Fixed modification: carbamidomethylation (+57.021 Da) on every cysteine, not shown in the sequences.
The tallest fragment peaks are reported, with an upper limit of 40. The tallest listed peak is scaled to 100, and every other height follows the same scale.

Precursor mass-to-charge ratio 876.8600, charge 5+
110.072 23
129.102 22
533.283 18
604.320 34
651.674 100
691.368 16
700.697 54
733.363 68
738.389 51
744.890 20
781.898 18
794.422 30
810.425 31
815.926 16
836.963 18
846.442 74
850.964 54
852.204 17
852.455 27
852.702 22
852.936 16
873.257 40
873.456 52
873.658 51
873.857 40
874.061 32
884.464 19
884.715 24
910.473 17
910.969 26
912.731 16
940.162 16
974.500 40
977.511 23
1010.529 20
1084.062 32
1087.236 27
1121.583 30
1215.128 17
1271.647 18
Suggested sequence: VERRFHFSQSLTVIHDFLFSLKESPEKFQIEANFPR at M+1 (good, 90%)
Elemental formula: C203H304N54O55
Calculated mass: 4378.2651 Da
Matched intensity: 73%
From protein: FAS-associated factor 2 (FAF2, Q96CS3)
Protein positions: 374-409
Protein's organism: Homo sapiens
Measured neutral mass: 4379.264 Da (M+1 peak)
Order not fixed by the main ion series: V1-T12, S20-L21, K22-E23, P25-K27, N33-R36
Interpreted peaks:
110.072 23 Imm-H
129.102 22 ?
533.283 18 y4
604.320 34 y5
651.674 100 b16+++
691.368 16 ?
700.697 54 b17+++
733.363 68 y6
738.389 51 y12++
744.890 20 b12++
781.898 18 y13++
794.422 30 b13++
810.425 31 ?
815.926 16 ?
836.963 18 ?
846.442 74 y7
850.964 54 b14++
852.204 17 ?
852.455 27 ?
852.702 22 ?
852.936 16 ?
873.257 40 precursor-NH3^5
873.456 52 precursor-NH3^5 isotope
873.658 51 precursor-NH3^5 2nd isotope
873.857 40 precursor-NH3^5 3rd isotope
874.061 32 ?
884.464 19 ?
884.715 24 ?
910.473 17 y15++
910.969 26 y15++ isotope
912.731 16 ?
940.162 16 ?
974.500 40 y8
977.511 23 ?
1010.529 20 y17++
1084.062 32 y18++
1087.236 27 ?
1121.583 30 y9
1215.128 17 b20-H2O++
1271.647 18 y21++

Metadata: This one is from Homo sapiens. Peptides were generated by digestion with trypsin. Fragmentation used: HCD.